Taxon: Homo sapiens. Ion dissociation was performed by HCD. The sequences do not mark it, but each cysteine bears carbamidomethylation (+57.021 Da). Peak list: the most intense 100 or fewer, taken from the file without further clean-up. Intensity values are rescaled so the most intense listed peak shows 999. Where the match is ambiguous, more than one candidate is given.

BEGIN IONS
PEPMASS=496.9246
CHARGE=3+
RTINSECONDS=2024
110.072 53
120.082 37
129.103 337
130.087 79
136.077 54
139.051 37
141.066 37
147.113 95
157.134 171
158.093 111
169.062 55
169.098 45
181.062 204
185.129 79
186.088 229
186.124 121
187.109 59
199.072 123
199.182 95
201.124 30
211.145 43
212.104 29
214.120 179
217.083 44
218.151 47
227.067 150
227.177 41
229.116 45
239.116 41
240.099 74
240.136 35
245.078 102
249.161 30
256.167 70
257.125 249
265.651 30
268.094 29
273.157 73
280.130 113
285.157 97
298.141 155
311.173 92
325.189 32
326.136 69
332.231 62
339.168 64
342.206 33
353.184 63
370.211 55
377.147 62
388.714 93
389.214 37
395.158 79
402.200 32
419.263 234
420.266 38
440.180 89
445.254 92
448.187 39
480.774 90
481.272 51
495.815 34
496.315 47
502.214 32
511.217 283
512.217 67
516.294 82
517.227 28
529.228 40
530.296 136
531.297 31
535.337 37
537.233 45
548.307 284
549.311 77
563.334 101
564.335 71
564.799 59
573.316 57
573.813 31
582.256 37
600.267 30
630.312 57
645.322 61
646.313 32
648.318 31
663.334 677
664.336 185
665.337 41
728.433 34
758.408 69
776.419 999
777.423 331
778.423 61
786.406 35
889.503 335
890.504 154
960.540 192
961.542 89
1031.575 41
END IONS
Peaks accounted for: 147.113 y1 +K, 332.231 y3 +GK, 419.263 y4 +S, 548.307 y5 +E, 663.334 y6 +D, 776.419 y7 +L, 388.714 y7^2+, 889.503 y8 +I, 445.254 y8^2+, 960.540 y9 +A, 480.774 y9^2+, 1031.575 y10 +A, 516.294 y10^2+, 573.316 y11^2+ +N, 245.078 b2 +ED, 529.228 b5 +VNA, 600.267 b6 +A, 129.103 y1-18, 130.087 y1-17, 530.296 y5-18, 265.651 y5-18^2+, 645.322 y6-18, 646.313 y6-17, 758.408 y7-18, 564.799 y11-17^2+, 227.067 b2-18, 326.136 b3-18, 440.180 b4-18, 511.217 b5-18, 582.256 b6-18, 217.083 a2, 157.134 internal AI-28, 158.093 internal NA-28, 185.129 internal AI, 186.088 internal NA, 186.124 internal GK, 199.182 internal IL-28, 214.120 internal VN, 227.177 internal IL, 256.167 internal AAI, 257.125 internal NAA, 273.157 internal SGK, 285.157 internal VNA, 342.206 internal ILD, 370.211 internal NAAI, 402.200 internal ESGK, 389.214 y7^2+ 13C, 420.266 y4 13C, 481.272 y9^2+ 13C, 512.217 b5-18 13C, 531.297 y5-18 13C, 549.311 y5 13C, 573.813 y11^2+ 13C, 664.336 y6 13C, 665.337 y6 13C2, 777.423 y7 13C, 778.423 y7 13C2, 890.504 y8 13C, 961.542 y9 13C
Candidate: EDVNAAILDESGKK
Confidence in the match: near certain, 99%
Chemical formula: C62H105N17O25; Mass error: +3.5 ppm; Backbone bonds with an ion: 11 of 13; Source protein: Protein disulfide-isomerase A4 (PDIA4, P13667); Position in protein: 472-485; Order taken from the database: E1-D2, G12-K13